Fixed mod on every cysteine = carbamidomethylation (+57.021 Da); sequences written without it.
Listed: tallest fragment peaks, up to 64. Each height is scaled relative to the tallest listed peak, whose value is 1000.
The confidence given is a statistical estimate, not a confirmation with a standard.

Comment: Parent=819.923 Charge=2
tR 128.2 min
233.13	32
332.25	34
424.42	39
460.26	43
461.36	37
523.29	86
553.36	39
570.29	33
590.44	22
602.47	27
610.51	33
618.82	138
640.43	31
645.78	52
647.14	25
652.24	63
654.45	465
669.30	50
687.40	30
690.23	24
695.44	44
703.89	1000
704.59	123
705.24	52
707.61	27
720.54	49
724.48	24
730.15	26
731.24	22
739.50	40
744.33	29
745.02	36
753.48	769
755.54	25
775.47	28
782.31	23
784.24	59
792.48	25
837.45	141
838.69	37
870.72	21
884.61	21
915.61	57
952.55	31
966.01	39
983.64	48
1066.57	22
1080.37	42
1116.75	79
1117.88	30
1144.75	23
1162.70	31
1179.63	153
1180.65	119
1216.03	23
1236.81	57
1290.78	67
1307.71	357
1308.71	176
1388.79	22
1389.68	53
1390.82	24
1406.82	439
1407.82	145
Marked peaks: 233.13 y2 +VD, 332.25 y3 +V, 460.26 y5 +GA, 687.40 y7 +NL, 915.61 y9 +ID, 1116.75 y11 +SN, 424.42 b3 +YLF, 523.29 b4 +V, 610.51 b5 +S, 724.48 b6 +N, 837.45 b7 +I, 952.55 b8 +D, 1066.57 b9 +N, 1179.63 b10 +L, 1236.81 b11 +G, 1307.71 b12 +A, 1406.82 b13 +V, 1162.70 b10-NH3, 1290.78 b12-NH3, 1388.79 b13-H2O, 1389.68 b13-NH3, 1117.88 y11 iso1, 1180.65 b10 iso1, 1308.71 b12 iso1, 1390.82 b13-NH3 iso1, 1407.82 b13 iso1
Suggested sequence: YLFVSNIDNLGAVVD (0.99)
Theoretical neutral mass: 1637.8301 Da
Share of listed intensity explained: 39%
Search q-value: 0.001
Source protein: Probable UTP--glucose-1-phosphate uridylyltransferase (fyu1, P78811)
Measured neutral mass: 1637.831 Da
Termini: one end was not made by the enzyme
Order not fixed by the main ion series: Y1-F3, V14-D15

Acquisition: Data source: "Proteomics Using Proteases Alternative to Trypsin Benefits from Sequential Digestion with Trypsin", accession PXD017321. The sample under study is from Schizosaccharomyces pombe OY26. Cells lysed in RIPA with protease inhibitors, short in-gel run on 4-12% Bis-Tris gel, reduction/alkylation, in-gel digestion (AspN or GluC, 16 h), C18 StageTip desalting; nanoLC C18 110 min gradient, Orbitrap Elite, top-20 CID in ion trap. Recorded for this sample: strain: oy26; material: whole cell lysate; extract: in-gel digest with GluC. The digestion used Glu-C. These are CID spectra acquired on LTQ Orbitrap Elite. Fragment tolerance: 0.5 m/z.